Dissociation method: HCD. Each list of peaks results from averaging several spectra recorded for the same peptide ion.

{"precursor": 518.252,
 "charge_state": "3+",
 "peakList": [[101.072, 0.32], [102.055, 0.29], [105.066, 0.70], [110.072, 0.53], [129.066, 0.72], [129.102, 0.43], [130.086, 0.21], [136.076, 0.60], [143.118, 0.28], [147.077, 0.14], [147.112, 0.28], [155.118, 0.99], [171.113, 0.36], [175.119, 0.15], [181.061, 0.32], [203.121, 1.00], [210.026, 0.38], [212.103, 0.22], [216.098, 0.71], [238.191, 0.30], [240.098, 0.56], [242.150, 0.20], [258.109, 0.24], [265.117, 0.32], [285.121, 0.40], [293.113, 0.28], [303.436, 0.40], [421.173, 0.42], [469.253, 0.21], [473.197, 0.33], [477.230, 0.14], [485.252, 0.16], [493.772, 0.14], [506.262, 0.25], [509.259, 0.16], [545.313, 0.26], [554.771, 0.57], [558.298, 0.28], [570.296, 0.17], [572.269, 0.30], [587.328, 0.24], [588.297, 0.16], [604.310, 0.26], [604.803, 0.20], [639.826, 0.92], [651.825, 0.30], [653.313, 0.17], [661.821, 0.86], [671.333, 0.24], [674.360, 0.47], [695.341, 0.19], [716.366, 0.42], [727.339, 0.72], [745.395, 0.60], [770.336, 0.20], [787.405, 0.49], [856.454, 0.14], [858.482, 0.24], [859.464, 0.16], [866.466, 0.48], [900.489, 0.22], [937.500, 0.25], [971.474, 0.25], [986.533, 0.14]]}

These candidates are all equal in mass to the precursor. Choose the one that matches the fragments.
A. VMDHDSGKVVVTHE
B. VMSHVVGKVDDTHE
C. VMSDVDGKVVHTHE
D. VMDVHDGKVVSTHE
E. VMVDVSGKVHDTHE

D, VMDVHDGKVVSTHE. Compare the matched b and y ions: 5 for A, 5 for B, 3 for C, 10 for D and 4 for E.

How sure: 99%
What each peak is: imm. E (102.055), imm. H (110.072), a2 (203.121), y2 (285.121), y4 (473.197), y9-H2O++ (477.230), y10++ (554.771), y5 (572.269), y11++ (604.310), y11++ isotope (604.803), y6-H2O (653.313), y12++ (661.821), y6 (671.333), y13++ (727.339), y8 (856.454), y9 (971.474)